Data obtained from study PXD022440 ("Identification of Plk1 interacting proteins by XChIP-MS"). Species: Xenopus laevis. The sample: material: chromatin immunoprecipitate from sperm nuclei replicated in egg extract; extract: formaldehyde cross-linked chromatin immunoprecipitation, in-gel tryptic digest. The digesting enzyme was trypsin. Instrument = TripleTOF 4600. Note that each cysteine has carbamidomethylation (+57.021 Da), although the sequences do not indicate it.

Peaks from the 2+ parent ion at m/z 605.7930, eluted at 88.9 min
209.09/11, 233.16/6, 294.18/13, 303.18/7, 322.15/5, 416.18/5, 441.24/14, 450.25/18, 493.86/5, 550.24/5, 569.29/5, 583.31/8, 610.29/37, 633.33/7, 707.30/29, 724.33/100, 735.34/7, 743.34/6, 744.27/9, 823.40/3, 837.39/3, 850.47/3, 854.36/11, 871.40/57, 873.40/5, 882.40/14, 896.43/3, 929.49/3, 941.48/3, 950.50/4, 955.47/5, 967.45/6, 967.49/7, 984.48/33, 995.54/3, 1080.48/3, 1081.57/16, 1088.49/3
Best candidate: EPLFNCFQR [confident, 99%]
Formula: C54H79N15O15S | Monoisotopic mass: 1209.5601 Da | Mass error: +9.4 ppm | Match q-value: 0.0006 | Precursor neutral mass: 1209.571 Da
Interpreted peaks:
303.18 y2
450.25 y3
610.29 y4
724.33 y5
871.40 y6
984.48 y7
707.30 y5-NH3
967.45 y7-NH3